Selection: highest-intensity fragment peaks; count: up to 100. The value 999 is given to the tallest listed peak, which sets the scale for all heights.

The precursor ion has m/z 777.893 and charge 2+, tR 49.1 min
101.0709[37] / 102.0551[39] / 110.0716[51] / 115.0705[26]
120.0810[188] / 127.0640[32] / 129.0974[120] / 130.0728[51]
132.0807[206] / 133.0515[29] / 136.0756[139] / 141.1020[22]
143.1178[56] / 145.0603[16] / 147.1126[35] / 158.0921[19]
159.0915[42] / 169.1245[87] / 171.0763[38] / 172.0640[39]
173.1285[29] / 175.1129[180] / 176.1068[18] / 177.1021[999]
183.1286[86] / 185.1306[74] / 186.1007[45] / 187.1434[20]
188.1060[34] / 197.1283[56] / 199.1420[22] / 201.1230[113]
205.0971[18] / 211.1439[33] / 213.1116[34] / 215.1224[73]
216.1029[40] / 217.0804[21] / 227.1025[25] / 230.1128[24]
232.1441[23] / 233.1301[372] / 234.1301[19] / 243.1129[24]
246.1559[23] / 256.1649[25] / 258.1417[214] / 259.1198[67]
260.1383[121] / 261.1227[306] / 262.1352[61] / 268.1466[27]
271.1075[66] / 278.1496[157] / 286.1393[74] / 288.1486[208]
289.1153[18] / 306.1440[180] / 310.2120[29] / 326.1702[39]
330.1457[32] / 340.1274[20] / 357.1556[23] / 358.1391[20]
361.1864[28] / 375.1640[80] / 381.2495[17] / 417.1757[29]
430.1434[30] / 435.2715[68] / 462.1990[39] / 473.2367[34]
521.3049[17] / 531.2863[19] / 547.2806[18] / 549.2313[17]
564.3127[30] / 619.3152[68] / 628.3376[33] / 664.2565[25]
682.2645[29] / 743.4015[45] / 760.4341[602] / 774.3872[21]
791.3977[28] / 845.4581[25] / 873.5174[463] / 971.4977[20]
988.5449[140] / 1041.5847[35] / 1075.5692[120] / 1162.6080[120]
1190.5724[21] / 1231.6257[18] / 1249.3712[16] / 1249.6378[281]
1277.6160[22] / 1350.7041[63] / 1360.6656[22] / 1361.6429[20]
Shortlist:
* [+57.0215]-FTSSSDIPVEFIR | 0.85
PTMs: carbamidomethylation on the N-terminus
Molecular formula: C70H107N17O23
Theoretical neutral mass: 1553.7726 Da
Bonds covered: 9 of 12
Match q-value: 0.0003
Organism: Homo sapiens
Measured neutral mass: 1553.771 Da
Stretches of unproven order: P8-V9, F11-R13
Fragment assignments: 102.0551 [immonium E], 120.0810 [immonium F], 158.0921 [y1-NH3], 177.1021 [a1], 197.1283 [int. PV], 205.0971 [b1], 211.1439 [int. IP], 278.1496 [a2], 306.1440 [b2], 310.2120 [int. IPV], 326.1702 [int. DIP], 375.1640 [b3-H2O], 435.2715 [y3], 462.1990 [b4-H2O], 473.2367 [int. PVEF], 547.2806 [y4-NH3], 549.2313 [b5-H2O], 564.3127 [y4], 664.2565 [b6-H2O], 682.2645 [b6], 743.4015 [y6-NH3], 760.4341 [y6], 873.5174 [y7], 988.5449 [y8], 1075.5692 [y9], 1162.6080 [y10], 1231.6257 [y11-H2O], 1249.6378 [y11]

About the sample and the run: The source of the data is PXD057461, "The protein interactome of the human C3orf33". Material from Homo sapiens was analysed. The sample: strain: U2OS; material: cells; genotype: stable expression of 3xFlag-tagged C3orf33; treatment: anti-Flag affinity purification; medium: DMEM high glucose with 10% FBS; extract: anti-Flag bead eluate (3xFlag peptide competition). Protease used: trypsin. Instrument for these spectra: Q Exactive.